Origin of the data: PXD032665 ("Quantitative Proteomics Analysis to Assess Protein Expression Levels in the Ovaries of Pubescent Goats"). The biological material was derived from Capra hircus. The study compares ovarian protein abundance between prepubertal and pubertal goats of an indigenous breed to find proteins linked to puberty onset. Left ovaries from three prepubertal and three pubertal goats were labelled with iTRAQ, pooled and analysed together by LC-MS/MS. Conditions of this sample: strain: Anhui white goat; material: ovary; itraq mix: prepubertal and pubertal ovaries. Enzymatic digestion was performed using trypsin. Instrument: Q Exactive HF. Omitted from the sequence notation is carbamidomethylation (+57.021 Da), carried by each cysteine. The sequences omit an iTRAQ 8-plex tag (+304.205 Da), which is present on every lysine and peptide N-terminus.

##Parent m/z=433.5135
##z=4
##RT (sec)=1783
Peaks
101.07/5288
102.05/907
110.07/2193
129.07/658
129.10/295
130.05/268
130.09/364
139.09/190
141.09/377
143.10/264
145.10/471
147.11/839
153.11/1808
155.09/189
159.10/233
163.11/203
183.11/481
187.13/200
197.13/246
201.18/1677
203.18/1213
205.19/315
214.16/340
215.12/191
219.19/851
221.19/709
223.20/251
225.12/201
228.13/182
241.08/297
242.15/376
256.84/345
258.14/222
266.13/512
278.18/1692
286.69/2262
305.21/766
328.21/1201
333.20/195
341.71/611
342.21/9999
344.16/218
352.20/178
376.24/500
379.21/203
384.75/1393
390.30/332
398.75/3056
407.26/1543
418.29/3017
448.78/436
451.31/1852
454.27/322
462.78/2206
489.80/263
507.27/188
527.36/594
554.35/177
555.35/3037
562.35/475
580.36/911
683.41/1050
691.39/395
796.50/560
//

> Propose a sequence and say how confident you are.
IHQIQVQEK
Confidence: secure, 99%

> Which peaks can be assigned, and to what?
mz,ion
451.31,y1
580.36,y2
418.29,b1
555.35,b2
278.18,b2(2+)
683.41,b3
342.21,b3(2+)
796.50,b4
398.75,b4(2+)
462.78,b5(2+)
562.35,y2-H2O
691.39,y3-NH3
333.20,b3-H2O(2+)
454.27,b5-NH3(2+)
390.30,a1
527.36,a2
214.16,internal QI-CO
228.13,internal QV
242.15,internal QI
266.13,internal HQ
379.21,internal HQI
507.27,internal HQIQ
101.07,imm Q
102.05,imm E
110.07,imm H

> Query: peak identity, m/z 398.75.
What appears at m/z 398.75 is b4(2+), namely the first 4 residues (IHQI), charge 2+.